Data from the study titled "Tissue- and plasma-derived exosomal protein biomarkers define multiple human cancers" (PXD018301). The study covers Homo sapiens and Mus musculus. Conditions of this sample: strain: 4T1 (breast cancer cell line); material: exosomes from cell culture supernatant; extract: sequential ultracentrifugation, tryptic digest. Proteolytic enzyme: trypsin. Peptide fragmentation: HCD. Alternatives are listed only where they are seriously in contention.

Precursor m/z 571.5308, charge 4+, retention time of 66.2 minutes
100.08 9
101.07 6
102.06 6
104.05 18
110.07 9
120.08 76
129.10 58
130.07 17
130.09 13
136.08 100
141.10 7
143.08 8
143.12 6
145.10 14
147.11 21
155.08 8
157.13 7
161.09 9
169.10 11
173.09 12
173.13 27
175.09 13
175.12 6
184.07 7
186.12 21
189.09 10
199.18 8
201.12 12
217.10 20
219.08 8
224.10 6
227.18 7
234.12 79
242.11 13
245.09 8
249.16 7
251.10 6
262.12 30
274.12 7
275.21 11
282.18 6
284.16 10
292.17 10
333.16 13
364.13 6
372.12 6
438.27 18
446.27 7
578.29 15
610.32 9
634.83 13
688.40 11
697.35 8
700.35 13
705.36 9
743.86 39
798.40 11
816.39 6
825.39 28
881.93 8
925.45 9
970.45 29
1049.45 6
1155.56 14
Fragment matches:
mz,ion
136.08,Y immonium
234.12,a2
120.08,F immonium
129.10,y1-H2O
743.86,y13 2+
262.12,b2
970.45,y9
825.39,y14 2+
173.13,SL-CO internal
147.11,y1
104.05,M immonium
438.27,y3
578.29,y10 2+
145.10,AT-CO internal
1155.56,y10
634.83,y11 2+
700.35,y12 2+
333.16,b3
130.09,y1-NH3
173.09,AT internal
201.12,SL internal
275.21,y2
798.40,y7
189.09,TS internal
292.17,YK internal
161.09,TS-CO internal
925.45,y16 2+
610.32,y5
245.09,b2-NH3
881.93,y15 2+
219.08,SM internal
155.08,AT-H2O internal
697.35,y6
816.39,y14-H2O 2+
251.10,YS internal
Peptide call: NFATSLYSMIK(cam)GDTSGDYKK
Conf.: favoured
Not ruled out: NFATSLYSMIKGD(cam)TSGDYKK, outside chance
The site of the modification is ambiguous.
Neutral mass: 2282.094 Da